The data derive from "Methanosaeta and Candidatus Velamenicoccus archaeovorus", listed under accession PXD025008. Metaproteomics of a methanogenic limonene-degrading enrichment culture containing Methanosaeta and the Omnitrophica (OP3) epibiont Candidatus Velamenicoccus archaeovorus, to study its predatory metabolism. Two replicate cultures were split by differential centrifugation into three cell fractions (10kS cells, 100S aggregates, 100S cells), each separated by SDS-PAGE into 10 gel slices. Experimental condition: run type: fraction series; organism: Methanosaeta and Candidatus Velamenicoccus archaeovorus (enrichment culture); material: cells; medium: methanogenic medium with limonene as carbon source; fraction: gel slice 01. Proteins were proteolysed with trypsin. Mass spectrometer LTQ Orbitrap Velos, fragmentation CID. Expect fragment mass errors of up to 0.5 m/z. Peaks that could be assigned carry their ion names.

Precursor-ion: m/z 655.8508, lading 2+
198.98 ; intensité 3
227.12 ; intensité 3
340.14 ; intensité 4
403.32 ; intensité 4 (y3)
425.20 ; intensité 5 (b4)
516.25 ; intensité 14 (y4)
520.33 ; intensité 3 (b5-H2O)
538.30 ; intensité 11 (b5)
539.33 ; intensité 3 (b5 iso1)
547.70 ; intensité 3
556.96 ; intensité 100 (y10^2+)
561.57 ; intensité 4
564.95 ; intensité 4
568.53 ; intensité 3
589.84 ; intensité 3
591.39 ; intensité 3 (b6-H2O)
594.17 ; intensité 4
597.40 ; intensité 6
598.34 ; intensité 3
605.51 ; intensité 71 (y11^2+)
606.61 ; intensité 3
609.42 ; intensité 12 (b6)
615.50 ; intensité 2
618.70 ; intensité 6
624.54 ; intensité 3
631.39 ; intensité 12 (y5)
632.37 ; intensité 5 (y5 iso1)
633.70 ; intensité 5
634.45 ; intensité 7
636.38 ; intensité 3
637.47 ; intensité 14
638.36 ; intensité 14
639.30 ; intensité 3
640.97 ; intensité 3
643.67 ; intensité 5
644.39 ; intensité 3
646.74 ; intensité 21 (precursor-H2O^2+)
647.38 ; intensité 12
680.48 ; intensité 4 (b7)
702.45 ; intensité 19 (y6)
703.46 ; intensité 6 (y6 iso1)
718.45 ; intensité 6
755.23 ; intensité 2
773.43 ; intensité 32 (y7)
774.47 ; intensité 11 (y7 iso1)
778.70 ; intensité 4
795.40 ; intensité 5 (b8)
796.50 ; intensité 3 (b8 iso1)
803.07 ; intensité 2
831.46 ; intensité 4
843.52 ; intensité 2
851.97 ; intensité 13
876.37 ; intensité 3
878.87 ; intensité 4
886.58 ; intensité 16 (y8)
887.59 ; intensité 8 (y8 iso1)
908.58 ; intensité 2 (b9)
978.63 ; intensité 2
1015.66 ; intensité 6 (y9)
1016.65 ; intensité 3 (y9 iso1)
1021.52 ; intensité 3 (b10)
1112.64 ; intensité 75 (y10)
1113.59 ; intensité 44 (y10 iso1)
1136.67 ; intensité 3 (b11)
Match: TPPELAADLIDR (0.99)
PTMs: none
Elemental formula: C57H95N15O20
Calculated monoisotopic mass: 1309.6878 Da
Mass error: -0.6 ppm
Intensity explained: 76%
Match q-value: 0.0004
Measured neutral mass: 1309.687 Da